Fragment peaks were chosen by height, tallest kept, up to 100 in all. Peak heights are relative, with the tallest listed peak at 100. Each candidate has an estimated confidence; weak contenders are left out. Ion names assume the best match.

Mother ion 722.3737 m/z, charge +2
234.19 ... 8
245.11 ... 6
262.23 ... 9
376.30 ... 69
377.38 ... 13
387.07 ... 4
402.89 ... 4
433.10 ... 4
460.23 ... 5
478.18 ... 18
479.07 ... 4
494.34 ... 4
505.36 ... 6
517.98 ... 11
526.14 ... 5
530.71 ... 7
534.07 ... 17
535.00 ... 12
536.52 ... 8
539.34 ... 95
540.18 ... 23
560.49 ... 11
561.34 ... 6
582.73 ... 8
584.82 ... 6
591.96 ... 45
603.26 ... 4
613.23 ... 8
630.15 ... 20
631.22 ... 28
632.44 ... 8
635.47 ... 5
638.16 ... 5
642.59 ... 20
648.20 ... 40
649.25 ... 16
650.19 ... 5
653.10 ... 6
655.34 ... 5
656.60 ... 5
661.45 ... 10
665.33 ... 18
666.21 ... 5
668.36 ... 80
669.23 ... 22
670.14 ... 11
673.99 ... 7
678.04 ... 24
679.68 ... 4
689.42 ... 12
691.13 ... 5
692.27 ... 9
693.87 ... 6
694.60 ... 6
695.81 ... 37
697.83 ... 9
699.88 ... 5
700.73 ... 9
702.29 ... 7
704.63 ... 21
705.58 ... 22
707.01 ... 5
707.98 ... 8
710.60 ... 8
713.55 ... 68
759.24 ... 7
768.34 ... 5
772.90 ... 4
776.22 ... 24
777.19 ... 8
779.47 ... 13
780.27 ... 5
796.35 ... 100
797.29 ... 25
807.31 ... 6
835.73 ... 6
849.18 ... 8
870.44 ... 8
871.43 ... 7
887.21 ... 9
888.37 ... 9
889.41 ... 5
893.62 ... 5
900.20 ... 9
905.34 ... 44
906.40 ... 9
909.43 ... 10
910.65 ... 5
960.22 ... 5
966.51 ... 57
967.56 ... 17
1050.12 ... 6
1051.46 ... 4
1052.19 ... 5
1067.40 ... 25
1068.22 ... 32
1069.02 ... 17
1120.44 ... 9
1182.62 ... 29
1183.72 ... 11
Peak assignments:
| m/z | ion |
|---|---|
| 234.19 | a2 |
| 245.11 | b2-NH3 |
| 376.30 | y1 |
| 377.38 | y1 isotope |
| 460.23 | b4-H2O |
| 478.18 | b4 |
| 479.07 | b4 isotope |
| 539.34 | y2 |
| 540.18 | y2 isotope |
| 591.96 | y8 2+ |
| 630.15 | b6-H2O |
| 631.22 | b6-NH3 |
| 648.20 | b6 |
| 649.25 | b6 isotope |
| 665.33 | y9 2+ |
| 668.36 | y3 |
| 669.23 | y3 isotope |
| 713.55 | prec-H2O 2+ |
| 759.24 | b7-NH3 |
| 776.22 | b7 |
| 777.19 | b7 isotope |
| 796.35 | y4 |
| 797.29 | y4 isotope |
| 888.37 | b8-NH3 |
| 889.41 | b8-NH3 isotope |
| 905.34 | b8 |
| 906.40 | b8 isotope |
| 909.43 | y5 |
| 966.51 | y6 |
| 967.56 | y6 isotope |
| 1051.46 | b9-NH3 |
| 1067.40 | y7 |
| 1182.62 | y8 |
| 1183.72 | y8 isotope |
Best candidate: NFDTGLQEYK(tmt)
Estimated confidence: 0.99
Modified residues: a TMT 6/10/11-plex tag on K10
Calculated mass: 1442.7244 Da
Mass error: +5.8 ppm
Share of listed intensity explained: 62%
Bond coverage: 9 of 9

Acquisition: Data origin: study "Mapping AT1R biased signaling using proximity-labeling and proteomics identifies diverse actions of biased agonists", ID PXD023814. The biological source of the sample is Homo sapiens. Recorded for this sample: material: cells (streptavidin-enriched proximity-labeled proteins); genotype: doxycycline-inducible AT1R-APEX overexpression; extract: biotin-streptavidin enrichment; method: TMT multiplexed labeling, Orbitrap. Protein digestion was performed with trypsin. Which fragmentation method? CID. Low-resolution MS/MS; allow 0.5 m/z on fragment masses.